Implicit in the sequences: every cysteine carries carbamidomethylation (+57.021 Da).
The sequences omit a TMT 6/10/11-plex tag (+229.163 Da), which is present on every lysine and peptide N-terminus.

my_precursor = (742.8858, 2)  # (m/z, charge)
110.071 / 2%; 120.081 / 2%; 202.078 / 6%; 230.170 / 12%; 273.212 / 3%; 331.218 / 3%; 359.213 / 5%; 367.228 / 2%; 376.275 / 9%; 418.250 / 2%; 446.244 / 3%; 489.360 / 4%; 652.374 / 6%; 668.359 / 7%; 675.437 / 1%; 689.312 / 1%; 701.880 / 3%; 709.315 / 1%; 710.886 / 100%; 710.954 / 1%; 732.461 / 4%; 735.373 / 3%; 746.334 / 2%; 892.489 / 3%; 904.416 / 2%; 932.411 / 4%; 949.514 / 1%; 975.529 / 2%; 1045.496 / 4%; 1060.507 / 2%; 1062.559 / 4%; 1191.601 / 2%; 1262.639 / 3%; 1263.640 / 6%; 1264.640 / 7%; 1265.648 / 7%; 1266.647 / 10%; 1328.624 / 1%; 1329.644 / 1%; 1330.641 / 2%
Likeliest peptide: ESM(ox)CGWLK
Certainty: 0.90
Modified residues: oxidation on M3; Elemental formula: C59[13C]8H107N13[15N]2O18S2; Theoretical neutral mass: 1483.7569 Da; Intensity explained: 67%; Bond coverage: 7 of 7; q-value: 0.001; Order not fixed by the main ion series: none
Marked peaks: tag ion 230.170 | a1+ 331.218 | b1+ 359.213 | y1+ 376.275 | a2+ 418.250 | b2+ 446.244 | y2+ 489.360 | y3+ 675.437 | b4-CH4SO+ 689.312 | p-CH4SO++ 710.886 | y4+ 732.461 | b5-CH4SO+ 746.334 | y5+ 892.489 | b6-CH4SO+ 932.411 | y6-CH4SO+ 975.529 | b7-CH4SO+ 1045.496 | y7-CH4SO+ 1062.559

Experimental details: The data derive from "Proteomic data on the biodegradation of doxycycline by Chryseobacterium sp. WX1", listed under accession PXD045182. Organism of origin: Chryseobacterium sp. P567. Experimental condition: strain: WX1; material: cells; time: 24 h; medium: doxycycline degradation medium. Digestion was done with trypsin. The mass spectrometer used was Orbitrap Exploris 480, with HCD as the fragmentation method.